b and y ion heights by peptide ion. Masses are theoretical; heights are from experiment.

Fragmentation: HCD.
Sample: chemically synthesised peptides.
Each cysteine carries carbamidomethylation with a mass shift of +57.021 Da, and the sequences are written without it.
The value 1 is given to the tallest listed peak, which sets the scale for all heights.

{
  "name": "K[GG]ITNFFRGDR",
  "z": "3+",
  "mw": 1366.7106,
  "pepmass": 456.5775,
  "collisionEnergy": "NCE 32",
  "ions": [[175.1190, 0.09, "y1"], [347.1674, 0.02, "y3"], [399.2063, 0.02, "y6++"], [456.2278, 0.06, "y7++"], [506.7516, 1.00, "y8++"], [563.2936, 0.51, "y9++"]]
}

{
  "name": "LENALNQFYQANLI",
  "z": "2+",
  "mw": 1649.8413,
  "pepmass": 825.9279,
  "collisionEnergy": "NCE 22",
  "ions": [[243.1339, 0.27, "b2"], [357.1768, 0.33, "b3"], [428.2140, 0.53, "b4"], [541.2980, 1.00, "b5"], [558.3246, 0.33, "y5"], [655.3409, 0.53, "b6"], [721.3879, 0.27, "y6"], [783.3995, 0.73, "b7"], [868.4564, 0.27, "y7"], [930.4680, 0.40, "b8"], [996.5149, 0.27, "y8"], [1093.5312, 0.47, "b9"], [1110.5579, 0.20, "y9"], [1221.5898, 0.47, "b10"]]
}

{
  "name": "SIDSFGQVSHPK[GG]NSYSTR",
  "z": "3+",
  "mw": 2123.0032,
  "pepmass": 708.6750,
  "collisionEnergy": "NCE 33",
  "ions": [[175.1190, 0.08, "y1"], [201.1234, 0.33, "b2"], [316.1503, 0.14, "b3"], [403.1823, 0.05, "b4"], [533.7675, 0.18, "y8++"], [602.2969, 0.17, "y9++"], [613.2940, 0.07, "y5"], [645.8129, 0.20, "y10++"], [695.3471, 0.12, "y11++"], [727.3369, 0.06, "y6"], [759.3764, 0.09, "y12++"], [787.8871, 0.59, "y13++"], [861.4213, 0.22, "y14++"], [904.9374, 0.28, "y15++"], [962.4508, 0.66, "y16++"], [969.4749, 0.06, "y7"], [1066.5276, 1.00, "y8"], [1203.5865, 0.15, "y9"], [1290.6185, 0.24, "y10"]]
}

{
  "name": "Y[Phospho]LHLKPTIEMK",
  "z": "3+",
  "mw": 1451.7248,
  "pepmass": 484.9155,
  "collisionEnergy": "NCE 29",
  "ions": [[147.1128, 0.63, "y1"], [278.1533, 0.76, "y2"], [357.1210, 0.19, "b2"], [359.6938, 0.96, "y6++"], [407.1959, 0.16, "y3"], [416.7095, 0.20, "b6++"], [423.7413, 0.15, "y7++"], [467.2333, 0.06, "b7++"], [494.1799, 0.89, "b3"], [520.2800, 0.39, "y4"], [523.7754, 0.05, "b8++"], [548.8128, 0.81, "y9++"], [588.2966, 0.53, "b9++"], [605.3549, 0.14, "y10++"], [607.2640, 0.68, "b4"], [621.3276, 0.47, "y5"], [653.8169, 0.19, "b10++"], [718.3804, 1.00, "y6"], [735.3589, 0.45, "b5"]]
}

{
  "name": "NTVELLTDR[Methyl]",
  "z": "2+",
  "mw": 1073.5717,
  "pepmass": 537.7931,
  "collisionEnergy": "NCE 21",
  "ions": [[189.1346, 0.03, "y1"], [216.0979, 0.53, "b2"], [304.1616, 0.06, "y2"], [315.1663, 0.24, "b3"], [380.7136, 0.01, "y6++"], [405.2092, 0.30, "y3"], [430.2478, 0.12, "y7++"], [444.2089, 0.19, "b4"], [480.7717, 0.08, "y8++"], [518.2933, 0.36, "y4"], [557.2930, 0.12, "b5"], [631.3774, 0.38, "y5"], [670.3770, 0.08, "b6"], [760.4199, 1.00, "y6"], [771.4247, 0.02, "b7"], [859.4883, 0.74, "y7"], [960.5360, 0.01, "y8"]]
}

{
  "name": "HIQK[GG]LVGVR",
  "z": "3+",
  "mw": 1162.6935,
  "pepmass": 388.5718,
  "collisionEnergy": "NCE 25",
  "ions": [[175.1190, 0.07, "y1"], [215.6423, 0.03, "y4++"], [251.1503, 0.14, "b2"], [274.1874, 0.03, "y2"], [311.1770, 0.07, "b4++"], [331.2088, 0.86, "y3"], [367.7190, 0.10, "b5++"], [379.2088, 0.07, "b3"], [393.2532, 0.02, "y6++"], [417.2532, 0.03, "b6++"], [430.2773, 1.00, "y4"], [543.3613, 0.23, "y5"], [621.3467, 0.09, "b4"], [734.4308, 0.08, "b5"]]
}

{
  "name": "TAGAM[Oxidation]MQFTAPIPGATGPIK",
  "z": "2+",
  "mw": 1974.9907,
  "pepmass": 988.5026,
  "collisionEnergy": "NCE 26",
  "ions": [[147.1128, 0.08, "y1"], [301.1506, 0.03, "b4"], [357.2496, 0.17, "y3"], [414.2711, 0.10, "y4"], [448.1860, 0.09, "b5"], [515.3188, 0.12, "y5"], [579.2265, 0.08, "b6"], [707.2851, 0.14, "b7"], [740.4301, 0.91, "y8"], [854.3535, 0.12, "b8"], [950.5670, 1.00, "y10"], [955.4012, 0.03, "b9"], [1021.6041, 0.41, "y11"], [1026.4384, 0.09, "b10"], [1122.6517, 0.52, "y12"], [1236.5752, 0.12, "b12"], [1269.7201, 0.48, "y13"], [1397.7787, 0.21, "y14"], [1528.8192, 0.14, "y15"]]
}

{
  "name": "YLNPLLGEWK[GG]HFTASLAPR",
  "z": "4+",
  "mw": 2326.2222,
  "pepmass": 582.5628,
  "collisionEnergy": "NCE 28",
  "ions": [[228.6501, 0.01, "y4++"], [272.1717, 0.09, "y2"], [277.1547, 0.39, "b2"], [343.2088, 0.14, "y3"], [391.1976, 0.20, "b3"], [431.7427, 0.01, "y8++"], [456.2929, 0.09, "y4"], [476.5896, 0.01, "y11+++"], [488.2504, 0.09, "b4"], [489.2578, 0.03, "b11+++"], [500.2722, 0.06, "y9++"], [538.2805, 0.02, "b12+++"], [538.6110, 0.06, "y13+++"], [543.3250, 0.18, "y5"], [576.3057, 0.08, "y14+++"], [601.3344, 0.11, "b5"], [614.0003, 0.03, "y15+++"], [614.3621, 0.20, "y6"], [621.3411, 0.12, "y10++"], [646.3513, 1.00, "y16+++"], [662.3475, 0.02, "b16+++"], [684.3655, 0.78, "y17+++"], [714.3807, 0.20, "y11++"], [715.4097, 0.20, "y7"], [722.0602, 0.08, "y18+++"], [771.4399, 0.02, "b7"], [778.9020, 0.09, "y12++"], [807.4128, 0.95, "y13++"], [862.4781, 0.08, "y8"], [863.9548, 0.60, "y14++"], [920.4968, 0.11, "y15++"], [969.0233, 0.11, "y16++"], [999.5370, 0.05, "y9"]]
}